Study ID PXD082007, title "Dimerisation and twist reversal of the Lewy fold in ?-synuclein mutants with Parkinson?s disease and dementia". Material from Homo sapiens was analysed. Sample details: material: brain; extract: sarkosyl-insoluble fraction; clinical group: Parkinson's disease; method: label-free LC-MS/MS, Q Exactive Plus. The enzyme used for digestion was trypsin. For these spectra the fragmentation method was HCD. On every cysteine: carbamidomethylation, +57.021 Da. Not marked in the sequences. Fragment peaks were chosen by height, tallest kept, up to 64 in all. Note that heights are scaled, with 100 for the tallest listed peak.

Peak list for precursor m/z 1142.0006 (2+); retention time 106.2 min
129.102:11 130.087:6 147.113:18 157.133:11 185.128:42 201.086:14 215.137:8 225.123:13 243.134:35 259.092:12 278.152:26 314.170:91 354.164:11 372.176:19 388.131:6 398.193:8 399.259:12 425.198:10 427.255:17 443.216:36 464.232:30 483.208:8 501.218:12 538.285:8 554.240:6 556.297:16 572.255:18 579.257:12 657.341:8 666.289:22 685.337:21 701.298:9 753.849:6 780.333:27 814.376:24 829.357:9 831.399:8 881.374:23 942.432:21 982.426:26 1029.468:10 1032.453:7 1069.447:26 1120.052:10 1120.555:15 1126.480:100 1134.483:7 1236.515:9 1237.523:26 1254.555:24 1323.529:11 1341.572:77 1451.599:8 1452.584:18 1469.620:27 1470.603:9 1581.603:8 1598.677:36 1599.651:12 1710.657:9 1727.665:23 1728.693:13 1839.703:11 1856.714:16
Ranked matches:
- IAELEEEQSQGSTTNSDWMK: 90%
Modified residues: none
Precursor mass error: -6.2 ppm
Cleavages seen: 18 of 19
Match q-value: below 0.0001
Order not shown by the fragments: I1-A2
Peak annotations: 1126.48 = y10+; 314.17 = b3+; 1341.57 = y12+; 185.13 = b2+; 1598.68 = y14+; 243.13 = internal-EL; 464.23 = y3+; 780.33 = y6+; 1469.62 = y13+; 982.43 = y8+; 1069.45 = y9+; 1237.52 = y11-NH3+; 278.15 = y2+; 814.38 = b7+; 881.37 = y7+; 666.29 = y5+; 685.34 = b6+; 942.43 = b8+; 372.18 = internal-ELE; 147.11 = y1+; 427.26 = b4+; 556.30 = b5+; 201.09 = internal-AE; 225.12 = internal-EL-H2O; 259.09 = internal-EE; 501.22 = internal-ELEE; 399.26 = a4+; 579.26 = y4+; 354.16 = internal-ELE-H2O; 157.13 = a2+; 129.10 = y1-H2O+; 1029.47 = b9+; 1236.52 = y11-H2O+; 538.29 = b5-H2O+; 657.34 = a6+; 215.14 = internal-EL-CO; 130.09 = y1-NH3+; 388.13 = internal-EEE